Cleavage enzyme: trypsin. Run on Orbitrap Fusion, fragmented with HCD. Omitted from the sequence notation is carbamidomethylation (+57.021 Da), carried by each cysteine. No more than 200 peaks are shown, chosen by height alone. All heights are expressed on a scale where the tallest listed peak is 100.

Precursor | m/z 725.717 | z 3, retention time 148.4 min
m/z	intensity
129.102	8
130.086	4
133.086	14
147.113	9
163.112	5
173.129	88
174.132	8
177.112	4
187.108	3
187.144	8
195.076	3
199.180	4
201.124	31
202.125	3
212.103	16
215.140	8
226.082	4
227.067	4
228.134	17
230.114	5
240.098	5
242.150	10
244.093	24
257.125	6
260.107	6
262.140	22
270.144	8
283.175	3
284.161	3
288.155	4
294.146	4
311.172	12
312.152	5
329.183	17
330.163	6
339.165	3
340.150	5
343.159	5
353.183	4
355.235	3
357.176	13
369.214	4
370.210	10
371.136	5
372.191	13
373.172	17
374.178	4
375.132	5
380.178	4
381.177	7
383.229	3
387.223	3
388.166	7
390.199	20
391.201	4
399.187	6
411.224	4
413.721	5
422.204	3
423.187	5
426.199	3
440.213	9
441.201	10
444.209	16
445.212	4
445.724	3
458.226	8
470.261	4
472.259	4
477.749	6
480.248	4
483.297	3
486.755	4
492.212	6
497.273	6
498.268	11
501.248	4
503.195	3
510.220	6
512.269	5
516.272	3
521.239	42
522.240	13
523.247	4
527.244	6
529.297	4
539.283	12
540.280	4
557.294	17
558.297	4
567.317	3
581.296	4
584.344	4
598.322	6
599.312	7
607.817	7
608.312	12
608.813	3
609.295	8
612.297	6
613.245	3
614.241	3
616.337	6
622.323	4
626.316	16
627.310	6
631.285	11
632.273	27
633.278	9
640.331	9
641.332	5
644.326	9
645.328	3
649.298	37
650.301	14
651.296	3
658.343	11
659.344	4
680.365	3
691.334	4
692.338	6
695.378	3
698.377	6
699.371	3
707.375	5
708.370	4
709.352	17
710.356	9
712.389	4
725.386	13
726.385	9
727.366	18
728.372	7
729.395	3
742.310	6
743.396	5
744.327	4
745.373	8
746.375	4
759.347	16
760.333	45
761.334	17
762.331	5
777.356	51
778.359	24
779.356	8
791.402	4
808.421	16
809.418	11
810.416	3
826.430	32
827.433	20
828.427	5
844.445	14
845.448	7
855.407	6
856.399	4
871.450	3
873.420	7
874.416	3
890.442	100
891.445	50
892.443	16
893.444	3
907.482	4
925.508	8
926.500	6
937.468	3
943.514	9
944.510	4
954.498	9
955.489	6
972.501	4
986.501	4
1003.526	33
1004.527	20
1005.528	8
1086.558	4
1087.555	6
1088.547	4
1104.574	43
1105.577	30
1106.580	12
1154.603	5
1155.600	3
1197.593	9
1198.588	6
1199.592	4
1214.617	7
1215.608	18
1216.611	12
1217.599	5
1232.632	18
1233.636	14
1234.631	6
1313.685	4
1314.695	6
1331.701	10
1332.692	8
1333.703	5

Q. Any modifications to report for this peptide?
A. No, nothing to report.

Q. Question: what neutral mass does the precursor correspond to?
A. In daltons, 2174.129, from (m/z − 1.00728) × 3.

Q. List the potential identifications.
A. TVQDLTSVVQTLLQQMQDK - very strong

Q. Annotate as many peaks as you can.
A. y7 = 890.442; a2 = 173.129; y6 = 777.356; y7 iso1 = 891.445; y6-NH3 = 760.333; y9 = 1104.574; y4 = 521.239; y5 = 649.298; y8 = 1003.526; b8-H2O = 826.430; b2 = 201.124; y9 iso1 = 1105.577; y5-NH3 = 632.273; y6 iso1 = 778.359; int QD = 244.093; y2 = 262.140; y3 = 390.199; y8 iso1 = 1004.527; b8-H2O iso1 = 827.433; y10-NH3 = 1215.608; b7-H2O = 727.366; y10 = 1232.632; int VQ = 228.134; y6-NH3 iso1 = 761.334; y3-NH3 = 373.172; b5 = 557.294; b3 = 329.183; int QT-H2O = 212.103; y7 iso2 = 892.443; y6-H2O = 759.347; b4 = 444.209; b8 = 844.445; y5 iso1 = 650.301; y10 iso1 = 1233.636; y4 iso1 = 522.240; y3-H2O = 372.191; int QDL = 357.176; b3-H2O = 311.172; b5-H2O = 539.283; y10-NH3 iso1 = 1216.611; y9 iso2 = 1106.580; y10-NH3++ = 608.312; b6 = 658.343; y5-H2O = 631.285; y11 = 1331.701; int LQQ = 370.210; int LQ = 242.150; y1 = 147.113; b6-H2O = 640.331; y5-NH3 iso1 = 633.278; b9 = 943.514; int QDLT = 458.226; a2 iso1 = 174.132; y8 iso2 = 1005.528; int LT = 215.140; y1-H2O = 129.102; int TSV-H2O = 270.144; int LT-CO = 187.144; b7 = 745.373; y6 iso2 = 779.356; b9-H2O = 925.508; y10-H2O = 1214.617; b7-H2O iso1 = 728.372; y10-H2O++ = 607.817; y7-NH3 = 873.420; b8 iso1 = 845.448; int QQM = 388.166; int QM = 260.107; int QQ = 257.125; y10 iso2 = 1234.631; y9-NH3 = 1087.555; y11-H2O iso1 = 1314.695; y6-NH3 iso2 = 762.331; int QT = 230.114; y12-NH3++ = 707.375; int MQD = 375.132; b11-H2O = 1154.603; int VQD = 343.159; b6-H2O iso1 = 641.332; y4 iso2 = 523.247; y9-H2O = 1086.558; int LQQM = 501.248; a5 = 529.297; y11-H2O = 1313.685; b6 iso1 = 659.344; b7 iso1 = 746.375; b5 iso1 = 558.297; y1-NH3 = 130.086; b9 iso1 = 944.510; y8-NH3 = 986.501; y3 iso1 = 391.201; b4 iso1 = 445.212; int TSV = 288.155; y6-H2O++ = 380.178; y3-NH3 iso1 = 374.178; y7-NH3 iso1 = 874.416; y7++ = 445.724; y7 iso3 = 893.444; b11-H2O iso1 = 1155.600; int QMQD = 503.195; b2 iso1 = 202.125; int SV = 187.108; b4-H2O = 426.199; int TSVV = 387.223; y10-NH3++ iso1 = 608.813; int LLQ = 355.235

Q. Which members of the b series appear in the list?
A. b2, b3, b4, b5, b6, b7, b8 and b9.

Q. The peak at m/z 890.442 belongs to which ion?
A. Peak at m/z 890.442, assigned y7: the last 7 residues (LQQMQDK), charge 1+.

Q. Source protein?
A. Heat shock factor-binding protein 1 (HSBP1, O75506), residues 8 to 26.

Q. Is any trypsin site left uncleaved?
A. None were missed.